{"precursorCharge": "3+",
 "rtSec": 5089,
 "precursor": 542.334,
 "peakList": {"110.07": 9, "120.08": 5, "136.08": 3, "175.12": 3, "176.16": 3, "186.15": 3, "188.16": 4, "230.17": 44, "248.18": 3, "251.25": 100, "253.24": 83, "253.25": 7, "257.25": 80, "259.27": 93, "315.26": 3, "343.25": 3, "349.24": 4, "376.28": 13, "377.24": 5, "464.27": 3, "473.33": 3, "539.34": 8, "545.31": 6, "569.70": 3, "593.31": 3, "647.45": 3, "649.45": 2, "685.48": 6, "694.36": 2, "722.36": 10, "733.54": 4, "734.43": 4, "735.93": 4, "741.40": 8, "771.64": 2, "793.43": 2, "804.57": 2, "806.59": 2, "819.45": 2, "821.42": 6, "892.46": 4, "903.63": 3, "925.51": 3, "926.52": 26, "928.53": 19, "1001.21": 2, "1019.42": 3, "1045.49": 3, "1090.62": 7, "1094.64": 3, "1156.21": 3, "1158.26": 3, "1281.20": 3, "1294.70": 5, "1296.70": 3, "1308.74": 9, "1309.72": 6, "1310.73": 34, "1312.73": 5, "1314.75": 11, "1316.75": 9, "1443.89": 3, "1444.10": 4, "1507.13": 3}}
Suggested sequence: [TMT6plex]-FSEEVAK[TMT6plex]K[TMT6plex]
Conf.: 90%
Molecular formula: C66[13C]12H128N13[15N]3O20 | Calculated monoisotopic mass: 1623.9804 Da | Explained intensity: 15% | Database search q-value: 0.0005 | Protein match: Dynein heavy chain, axonemal (MGAL_10B063050, A0A8B6DPS1) | Organism: Mytilus galloprovincialis | Neutral mass: 1623.980 Da | Stretches of unproven order: none
Peak identities:
120.08  immonium F
230.17  whole tag
349.24  a_1
376.28  y_1
377.24  b_1
464.27  b_2
593.31  b_3
694.36  a_4
722.36  b_4
733.54  y_2
793.43  a_5
804.57  y_3
821.42  b_5
892.46  b_6
903.63  y_4

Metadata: Sample: Mytilus galloprovincialis. Conditions of this sample: run type: fraction series; material: gills; mixed conditions: control, solvent control (acetone) and TDCPP 10 µg/L at 7 and 28 days; extract: high pH reversed-phase peptide fraction; fraction: fraction 5. Enzyme used for proteolysis: trypsin. Instrument: LTQ Orbitrap Elite.